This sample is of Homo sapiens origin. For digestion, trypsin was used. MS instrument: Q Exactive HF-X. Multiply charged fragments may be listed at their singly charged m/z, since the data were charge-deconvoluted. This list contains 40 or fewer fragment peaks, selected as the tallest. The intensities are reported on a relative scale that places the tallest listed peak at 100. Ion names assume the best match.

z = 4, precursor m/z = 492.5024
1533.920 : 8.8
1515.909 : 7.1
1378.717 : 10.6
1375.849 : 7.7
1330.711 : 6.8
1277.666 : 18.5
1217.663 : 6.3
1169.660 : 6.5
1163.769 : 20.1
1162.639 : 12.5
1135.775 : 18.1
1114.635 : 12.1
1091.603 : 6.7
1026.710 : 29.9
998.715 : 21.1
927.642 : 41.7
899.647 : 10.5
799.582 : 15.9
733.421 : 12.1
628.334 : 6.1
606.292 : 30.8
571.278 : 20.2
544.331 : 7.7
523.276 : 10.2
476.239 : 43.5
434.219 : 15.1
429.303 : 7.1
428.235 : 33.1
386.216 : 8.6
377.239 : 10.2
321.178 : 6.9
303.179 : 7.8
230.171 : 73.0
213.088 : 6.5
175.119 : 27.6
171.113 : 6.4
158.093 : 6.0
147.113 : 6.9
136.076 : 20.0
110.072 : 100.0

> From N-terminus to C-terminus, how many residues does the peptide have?
A total of 12 residues.

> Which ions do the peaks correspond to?
- y1 +R, 175.119
- y2 +Q, 303.179
- y3 +M, 434.219
- y4 +H, 571.278
- y6 +K(tmt)Y, 1091.603
- y7 +A, 1162.639
- y8 +D, 1277.666
- y9 +T, 1378.717
- y1-NH3, 158.093
- b2-CH4SO, 428.235
- b7-CH4SO, 1169.660
- DAK(tmt) internal, 544.331
- imm. H, 110.072
- imm. Y, 136.076
- tag ion, 230.171

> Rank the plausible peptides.
(tmt)-M(ox)DPTDAK(tmt)YHMQR
Est. probability: 90%
Also possible: (tmt)-MDP(ox)TDAK(tmt)YHMQR - 10%

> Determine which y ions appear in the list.
y1, y2, y3, y4, y6, y7, y8 and y9.

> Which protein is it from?
Hsp90 co-chaperone Cdc37 (CDC37, Q16543), residues 324 to 335.